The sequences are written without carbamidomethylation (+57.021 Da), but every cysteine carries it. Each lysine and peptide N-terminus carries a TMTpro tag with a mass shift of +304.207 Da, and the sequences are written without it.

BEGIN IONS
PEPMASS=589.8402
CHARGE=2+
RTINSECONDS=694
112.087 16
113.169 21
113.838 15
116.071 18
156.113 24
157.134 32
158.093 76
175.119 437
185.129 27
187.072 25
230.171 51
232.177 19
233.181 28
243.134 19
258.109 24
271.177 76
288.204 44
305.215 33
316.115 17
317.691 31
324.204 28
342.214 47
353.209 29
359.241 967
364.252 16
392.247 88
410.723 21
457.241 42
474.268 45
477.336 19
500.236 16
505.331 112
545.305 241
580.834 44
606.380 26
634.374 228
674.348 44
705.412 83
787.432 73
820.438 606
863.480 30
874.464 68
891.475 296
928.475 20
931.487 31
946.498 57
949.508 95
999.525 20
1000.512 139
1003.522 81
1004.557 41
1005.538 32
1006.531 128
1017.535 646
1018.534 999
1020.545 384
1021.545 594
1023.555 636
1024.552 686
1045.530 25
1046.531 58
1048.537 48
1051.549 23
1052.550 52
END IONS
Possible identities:
  SLEADALR (0.99)
Monoisotopic mass: 1177.6627 Da
Mass error: +2.6 ppm
Explained intensity: 43%
From protein: UDP-N-acetylhexosamine pyrophosphorylase-like protein 1 (Uap1l1, Q3TW96)
Residues: 40-47
Organism: Mus musculus
Neutral mass: 1177.666 Da
Residues whose order the peaks leave open: none
Assigned peaks: 175.119 is y1; 288.204 is y2; 359.241 is y3; 474.268 is y4; 545.305 is y5; 674.348 is y6; 787.432 is y7; 392.247 is b1; 505.331 is b2; 634.374 is b3; 705.412 is b4; 820.438 is b5; 891.475 is b6; 1004.557 is b7; 158.093 is y1-NH3; 271.177 is y2-NH3; 342.214 is y3-NH3; 457.241 is y4-NH3; 364.252 is a1; 477.336 is a2; 606.380 is a3; 863.480 is a6; 580.834 is precursor-H2O 2+; 157.134 is AL-CO internal; 185.129 is AL internal; 187.072 is AD internal; 243.134 is LE internal; 258.109 is ADA internal; 316.115 is EAD internal; 112.087 is R-NH3 immonium; 305.215 is cleaved tag

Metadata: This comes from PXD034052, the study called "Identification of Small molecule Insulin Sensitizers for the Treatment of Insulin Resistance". Material from Mus musculus was analysed. Reduction, alkylation, SP3 cleanup, trypsin/Lys-C digestion, TMTpro-16plex labelling, pooling, basic pH reverse-phase fractionation (24 fractions, 12 analysed), stage-tip desalting, LC-MS/MS on Orbitrap Eclipse. Conditions of this sample: multiplex: pooled TMTpro-16plex channels of mixed experimental conditions. Peptides were generated by digestion with trypsin. The instrument in this experiment was Orbitrap Eclipse; ions were fragmented by HCD.